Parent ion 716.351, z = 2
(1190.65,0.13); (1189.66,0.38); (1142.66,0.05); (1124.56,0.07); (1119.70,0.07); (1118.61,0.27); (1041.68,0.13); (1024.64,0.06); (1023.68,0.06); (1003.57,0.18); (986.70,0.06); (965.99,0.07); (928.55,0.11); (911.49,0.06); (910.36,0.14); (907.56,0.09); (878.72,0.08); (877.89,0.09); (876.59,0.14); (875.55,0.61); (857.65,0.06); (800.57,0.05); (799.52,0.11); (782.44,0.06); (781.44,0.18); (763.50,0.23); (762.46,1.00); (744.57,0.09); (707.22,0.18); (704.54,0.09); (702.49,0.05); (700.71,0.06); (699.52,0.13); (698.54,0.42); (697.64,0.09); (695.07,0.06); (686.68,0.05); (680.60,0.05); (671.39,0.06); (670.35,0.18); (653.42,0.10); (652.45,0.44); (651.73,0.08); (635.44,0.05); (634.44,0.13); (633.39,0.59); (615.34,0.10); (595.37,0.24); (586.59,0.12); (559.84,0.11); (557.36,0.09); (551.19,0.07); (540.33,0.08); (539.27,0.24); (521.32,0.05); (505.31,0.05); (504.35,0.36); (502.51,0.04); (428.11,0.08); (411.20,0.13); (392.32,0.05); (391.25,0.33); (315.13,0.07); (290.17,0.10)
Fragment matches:
290.17: y2 +DR
391.25: y3 +T
504.35: y4 +L
633.39: y5 +E
762.46: y6 +E
875.55: y7 +L
1003.57: y8 +Q
502.51: y8²⁺
1118.61: y9 +D
559.84: y9²⁺
1189.66: y10 +A
595.37: y10²⁺
557.36: b5
670.35: b6 +L
799.52: b7 +E
928.55: b8 +E
1041.68: b9 +L
1142.66: b10 +T
615.34: y5-H2O
857.65: y7-H2O
411.20: b4-H2O
539.27: b5-H2O
781.44: b7-H2O
1023.68: b9-H2O
1124.56: b10-H2O
707.22: prec-H2O²⁺
392.32: y3 iso1
505.31: y4 iso1
634.44: y5 iso1
671.39: b6 iso1
763.50: y6 iso1
800.57: b7 iso1
876.59: y7 iso1
1119.70: y9 iso1
1190.65: y10 iso1
Possible sequences:
#1 EIADQLEELTDR (0.99)
Bond coverage: 9 of 11; Protein match: Glutamine synthetase (SAMN02745229_04102, A0A1M6GJZ8); Residues: 669-680; Protein's organism: Butyrivibrio fibrisolvens; Stretches of unproven order: E1-I2, D11-R12

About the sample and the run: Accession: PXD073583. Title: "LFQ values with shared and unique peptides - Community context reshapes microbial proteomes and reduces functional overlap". The sample was digested using trypsin. Fragmented using CID. MS2 resolution: low (0.5 m/z tolerance).